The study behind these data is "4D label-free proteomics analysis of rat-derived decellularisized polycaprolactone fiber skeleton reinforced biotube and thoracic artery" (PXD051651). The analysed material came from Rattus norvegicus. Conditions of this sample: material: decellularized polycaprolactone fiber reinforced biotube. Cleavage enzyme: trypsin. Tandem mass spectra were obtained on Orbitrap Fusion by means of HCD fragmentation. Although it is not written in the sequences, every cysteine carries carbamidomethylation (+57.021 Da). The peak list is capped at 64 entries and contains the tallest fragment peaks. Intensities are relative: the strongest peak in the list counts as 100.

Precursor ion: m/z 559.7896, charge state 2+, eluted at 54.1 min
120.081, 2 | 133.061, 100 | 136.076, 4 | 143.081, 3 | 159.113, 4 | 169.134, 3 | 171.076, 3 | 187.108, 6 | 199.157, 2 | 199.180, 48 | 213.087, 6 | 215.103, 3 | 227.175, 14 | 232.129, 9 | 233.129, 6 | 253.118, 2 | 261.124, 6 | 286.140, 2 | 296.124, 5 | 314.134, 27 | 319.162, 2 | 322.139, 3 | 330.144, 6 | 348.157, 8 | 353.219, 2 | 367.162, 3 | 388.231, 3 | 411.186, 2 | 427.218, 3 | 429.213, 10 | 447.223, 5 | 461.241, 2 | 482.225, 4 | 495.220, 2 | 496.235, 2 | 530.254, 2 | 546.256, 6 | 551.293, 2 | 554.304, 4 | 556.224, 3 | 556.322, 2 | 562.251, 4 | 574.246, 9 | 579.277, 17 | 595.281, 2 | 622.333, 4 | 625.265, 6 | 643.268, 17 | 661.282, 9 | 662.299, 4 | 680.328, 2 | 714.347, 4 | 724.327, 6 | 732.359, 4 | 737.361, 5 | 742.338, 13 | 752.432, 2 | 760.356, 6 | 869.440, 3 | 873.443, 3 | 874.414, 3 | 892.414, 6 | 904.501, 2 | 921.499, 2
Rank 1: LIPDTPYSVN (99%)
Modified residues: none | Molecular formula: C51H79N11O17 | Explained intensity: 65% | Cleavages seen: 7 of 9 | Protein's organism: Rattus norvegicus | Observed mass: 1117.565 Da | Specificity: one end was not made by the enzyme | Residues the ladder does not order: P3-D4
Peak annotations:
120.081, 2 unknown | 133.061, 100 y1 | 136.076, 4 imm. Y | 143.081, 3 unknown | 159.113, 4 SV-CO internal | 169.134, 3 unknown | 171.076, 3 unknown | 187.108, 6 SV internal | 199.157, 2 unknown | 199.180, 48 a2 | 213.087, 6 PD internal | 215.103, 3 y2-NH3 | 227.175, 14 b2 | 232.129, 9 y2 | 233.129, 6 PY-CO internal | 253.118, 2 unknown | 261.124, 6 PY internal | 286.140, 2 unknown | 296.124, 5 PDT-H2O internal | 314.134, 27 PDT internal | 319.162, 2 y3 | 322.139, 3 unknown | 330.144, 6 PYS-H2O internal | 348.157, 8 PYS internal | 353.219, 2 unknown | 367.162, 3 unknown | 388.231, 3 unknown | 411.186, 2 PDTP internal | 427.218, 3 IPDT internal | 429.213, 10 unknown | 447.223, 5 PYSV internal | 461.241, 2 unknown | 482.225, 4 y4 | 495.220, 2 unknown | 496.235, 2 unknown | 530.254, 2 unknown | 546.256, 6 unknown | 551.293, 2 unknown | 554.304, 4 unknown | 556.224, 3 unknown | 556.322, 2 unknown | 562.251, 4 y5-NH3 | 574.246, 9 unknown | 579.277, 17 y5 | 595.281, 2 unknown | 622.333, 4 unknown | 625.265, 6 unknown | 643.268, 17 unknown | 661.282, 9 PDTPYS internal | 662.299, 4 unknown | 680.328, 2 y6 | 714.347, 4 unknown | 724.327, 6 unknown | 732.359, 4 unknown | 737.361, 5 unknown | 742.338, 13 unknown | 752.432, 2 unknown | 760.356, 6 unknown | 869.440, 3 b8-H2O | 873.443, 3 unknown | 874.414, 3 unknown | 892.414, 6 unknown | 904.501, 2 unknown | 921.499, 2 unknown